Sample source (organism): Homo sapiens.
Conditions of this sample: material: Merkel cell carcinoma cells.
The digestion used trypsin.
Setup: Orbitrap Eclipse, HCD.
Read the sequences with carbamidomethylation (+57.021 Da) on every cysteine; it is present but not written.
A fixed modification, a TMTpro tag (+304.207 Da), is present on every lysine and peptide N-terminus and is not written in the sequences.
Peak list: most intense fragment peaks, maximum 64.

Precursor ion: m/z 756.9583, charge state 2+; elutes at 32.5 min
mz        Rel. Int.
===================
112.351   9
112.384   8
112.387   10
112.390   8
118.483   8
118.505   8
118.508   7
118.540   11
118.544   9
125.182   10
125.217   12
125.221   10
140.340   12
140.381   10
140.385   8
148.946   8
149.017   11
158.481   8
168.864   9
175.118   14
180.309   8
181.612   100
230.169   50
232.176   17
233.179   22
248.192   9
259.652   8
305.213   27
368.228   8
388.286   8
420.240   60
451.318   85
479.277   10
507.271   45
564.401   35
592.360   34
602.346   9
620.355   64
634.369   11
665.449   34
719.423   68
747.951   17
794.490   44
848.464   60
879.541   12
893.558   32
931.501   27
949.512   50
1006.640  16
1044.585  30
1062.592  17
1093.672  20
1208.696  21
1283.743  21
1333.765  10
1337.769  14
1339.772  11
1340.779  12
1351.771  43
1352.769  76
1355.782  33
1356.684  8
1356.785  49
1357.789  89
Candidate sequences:
1) DSIVETLK (confidence 0.99)
PTMs: only the fixed ones
Calculated mass: 1511.9056 Da
Error: -2.3 ppm
Intensity explained: 49%
Bond coverage: 7 of 7
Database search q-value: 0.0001
Neutral mass: 1511.902 Da
Peak assignments: y1 at 451.318 | b4 at 719.423 | b3 at 620.355 | b5 at 848.464 | b1 at 420.240 | b6 at 949.512 | b2 at 507.271 | y4 at 794.490 | y2 at 564.401 | a3 at 592.360 | y3 at 665.449 | y5 at 893.558 | b7-H2O at 1044.585 | b6-H2O at 931.501 | tag ion at 305.213 | y7 at 1093.672 | b7 at 1062.592 | precursor-H2O++ at 747.951 | y6 at 1006.640 | a2 at 479.277 | b3-H2O at 602.346